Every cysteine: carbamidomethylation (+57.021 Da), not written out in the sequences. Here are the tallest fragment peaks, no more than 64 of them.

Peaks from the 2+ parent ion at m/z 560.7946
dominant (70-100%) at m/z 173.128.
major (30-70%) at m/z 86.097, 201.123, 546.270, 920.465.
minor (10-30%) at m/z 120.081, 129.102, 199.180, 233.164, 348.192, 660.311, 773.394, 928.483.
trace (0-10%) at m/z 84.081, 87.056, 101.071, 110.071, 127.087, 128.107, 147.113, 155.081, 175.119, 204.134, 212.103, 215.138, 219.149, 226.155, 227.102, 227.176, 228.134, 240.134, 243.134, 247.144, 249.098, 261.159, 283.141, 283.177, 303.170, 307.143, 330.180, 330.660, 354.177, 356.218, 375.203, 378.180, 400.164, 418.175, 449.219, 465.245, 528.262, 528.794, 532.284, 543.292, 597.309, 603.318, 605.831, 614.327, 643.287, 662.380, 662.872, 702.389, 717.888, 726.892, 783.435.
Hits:
#1 TVFLNPAACK	99%
PTMs: only the fixed ones | Explained intensity: 76% | Taxon: Homo sapiens | Neutral mass: 1119.575 Da | Order taken from the database: T1-V2
Ions assigned: immonium K-NH3 at 84.081; immonium L/I at 86.097; immonium N at 87.056; immonium F at 120.081; y1-H2O at 129.102; y1 at 147.113; a2 at 173.128; b2 at 201.123; int(NP) at 212.103; int(VF-CO) at 219.149; int(LN) at 228.134; int(FL-CO) at 233.164; int(PAA) at 240.134; int(VF) at 247.144; int(FL) at 261.159; int(NPA) at 283.141; y2 at 307.143; b3-H2O at 330.180; y6^2+ at 330.660; b3 at 348.192; int(NPAA) at 354.177; int(FLN) at 375.203; y3 at 378.180; int(PAAC) at 400.164; y4 at 449.219; y5 at 546.270; y6-NH3 at 643.287; y6 at 660.311; y7 at 773.394; y8 at 920.465

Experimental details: Species: Homo sapiens. Recorded for this sample: run type: fraction series; strain: Hep3B; material: cells; health: hepatocellular carcinoma; method: Q Exactive, data-dependent LC-MS/MS; fraction: fraction 10. The peptide ions were fragmented by HCD.